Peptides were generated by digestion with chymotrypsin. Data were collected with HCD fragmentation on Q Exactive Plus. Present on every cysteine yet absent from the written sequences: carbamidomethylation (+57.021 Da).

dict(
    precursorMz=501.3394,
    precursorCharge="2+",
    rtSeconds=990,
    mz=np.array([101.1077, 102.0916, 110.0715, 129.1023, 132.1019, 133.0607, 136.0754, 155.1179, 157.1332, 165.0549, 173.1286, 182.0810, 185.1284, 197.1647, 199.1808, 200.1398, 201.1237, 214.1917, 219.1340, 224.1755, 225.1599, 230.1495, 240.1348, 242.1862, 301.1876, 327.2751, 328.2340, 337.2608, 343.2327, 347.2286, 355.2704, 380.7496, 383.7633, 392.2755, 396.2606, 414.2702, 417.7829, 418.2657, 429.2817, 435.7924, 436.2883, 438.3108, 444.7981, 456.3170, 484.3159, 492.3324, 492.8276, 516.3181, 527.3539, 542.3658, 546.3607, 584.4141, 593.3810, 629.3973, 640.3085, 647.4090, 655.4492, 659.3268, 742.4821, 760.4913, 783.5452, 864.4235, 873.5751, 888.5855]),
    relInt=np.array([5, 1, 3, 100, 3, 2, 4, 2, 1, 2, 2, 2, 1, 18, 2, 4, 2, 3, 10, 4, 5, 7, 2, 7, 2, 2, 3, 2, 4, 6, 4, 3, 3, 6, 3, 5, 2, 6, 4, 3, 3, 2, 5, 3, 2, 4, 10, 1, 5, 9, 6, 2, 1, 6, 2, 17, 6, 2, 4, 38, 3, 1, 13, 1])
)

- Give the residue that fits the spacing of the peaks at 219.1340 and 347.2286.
  The match is lysine (K): gap 128.0946, residue mass 128.0950.

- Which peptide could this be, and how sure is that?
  {"KIITKAKSL": "99%"}

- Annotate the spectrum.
  132.1019: y(1)+ | 219.1340: y(2)+ | 347.2286: y(3)+ | 418.2657: y(4)+ | 546.3607: y(5)+ | 647.4090: y(6)+ | 760.4913: y(7)+ | 380.7496: y(7)++ | 873.5751: y(8)+ | 242.1862: b(2)+ | 355.2704: b(3)+ | 456.3170: b(4)+ | 584.4141: b(5)+ | 655.4492: b(6)+ | 783.5452: b(7)+ | 392.2755: b(7)++ | 435.7924: b(8)++ | 201.1237: y(2)-H2O+ | 629.3973: y(6)-H2O+ | 742.4821: y(7)-H2O+ | 224.1755: b(2)-H2O+ | 225.1599: b(2)-NH3+ | 337.2608: b(3)-H2O+ | 438.3108: b(4)-H2O+ | 383.7633: b(7)-NH3++ | 101.1077: a(1)+ | 214.1917: a(2)+ | 327.2751: a(3)+ | 492.3324: precursor-H2O++ | 492.8276: precursor-NH3++ | 200.1398: internal KA | 230.1495: internal TK | 301.1876: internal TKA | 328.2340: internal KAK | 343.2327: internal ITK | 414.2702: internal ITKA | 429.2817: internal TKAK